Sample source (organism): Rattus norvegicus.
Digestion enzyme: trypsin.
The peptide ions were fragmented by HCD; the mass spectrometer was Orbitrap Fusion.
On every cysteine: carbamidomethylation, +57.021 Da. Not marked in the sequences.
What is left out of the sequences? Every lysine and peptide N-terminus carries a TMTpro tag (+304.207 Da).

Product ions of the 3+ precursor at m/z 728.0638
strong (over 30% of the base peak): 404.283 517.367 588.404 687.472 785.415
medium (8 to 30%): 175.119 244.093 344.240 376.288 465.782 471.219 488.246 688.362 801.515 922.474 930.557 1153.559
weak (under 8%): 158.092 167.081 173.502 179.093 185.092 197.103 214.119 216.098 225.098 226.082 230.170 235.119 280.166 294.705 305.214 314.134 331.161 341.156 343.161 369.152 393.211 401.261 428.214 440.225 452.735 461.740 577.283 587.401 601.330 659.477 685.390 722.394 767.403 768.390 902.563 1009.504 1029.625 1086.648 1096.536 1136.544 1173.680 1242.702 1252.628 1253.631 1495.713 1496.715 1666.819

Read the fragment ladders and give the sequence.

Given a precursor m/z of 728.0638 and a charge of 3+, the neutral mass equals 2181.170 Da.

The y ions, taken from the C-terminus, build up from water plus a proton (19.018):
y1 175.119: +156.101 = R
y? 488.246: +313.127 = residues left unassigned
y? 601.330: +113.084 = L/I
y? 688.362: +87.032 = S
y? 785.415: +97.053 = P
y? 922.474: +137.059 = H
y? 1009.504: +87.030 = S
y? 1096.536: +87.032 = S
y? 1153.559: +57.023 = G
y? 1252.628: +99.069 = V
y? 1495.713: +243.085 = a gap that may be D + Q, or E + N, or G + W (this step gives no order)
Beyond the last y ion, up to the whole peptide (MH+): 686.46 = residues left unassigned

Reading from the N-terminal end, the b series starts at a proton (1.007):
b1 404.283: +403.276 = V with the terminal +304.21
b2 517.367: +113.084 = L/I
b3 588.404: +71.037 = A
b4 687.472: +99.068 = V
b5 801.515: +114.043 = N
b6 930.557: +129.042 = E
b7 1029.625: +99.068 = V
b8 1086.648: +57.023 = G
b9 1173.680: +87.032 = S

Reading, N- to C-terminus: VLAVNEVGSSHPSL{313.127}R (unresolved stretches are given as masses). Leu and Ile weigh the same, so both are written L.

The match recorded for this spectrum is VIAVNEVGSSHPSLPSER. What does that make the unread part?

- PSE: calculated 313.127, observed 313.127
Calculated mass 2181.171 Da; observed 2181.170 Da.

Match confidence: 0.99
Peaks accounted for: y1 +R 175.119; y4 +PSE 488.246; y5 +L 601.330; y6 +S 688.362; y7 +P 785.415; y7^2 393.211; y8 +H 922.474; y8^2 461.740; y9 +S 1009.504; y10 +S 1096.536; y11 +G 1153.559; y11^2 577.283; y12 +V 1252.628; y14 +NE 1495.713; b1 +V 404.283; b2 +I 517.367; b3 +A 588.404; b4 +V 687.472; b5 +N 801.515; b6 +E 930.557; b7 +V 1029.625; b8 +G 1086.648; b9 +S 1173.680; y1-NH3 158.092; y4-NH3 471.219; y7-H2O 767.403; y7-NH3 768.390; y8-H2O^2 452.735; b10-H2O 1242.702; a1 376.288; a4 659.477; a6 902.563; p-NH3^3 722.394; internal PS-H2O 167.081; internal PS 185.092; internal SH-CO 197.103; internal VN 214.119; internal NE-CO 216.098; internal SH 225.098; internal NE-H2O 226.082; internal HP 235.119; internal NE 244.093; internal PSE 314.134; internal VGSS 331.161; internal VNE 343.161; internal GSSH 369.152; tag ion 305.214; y12 M+1 1253.631; y14 M+1 1496.715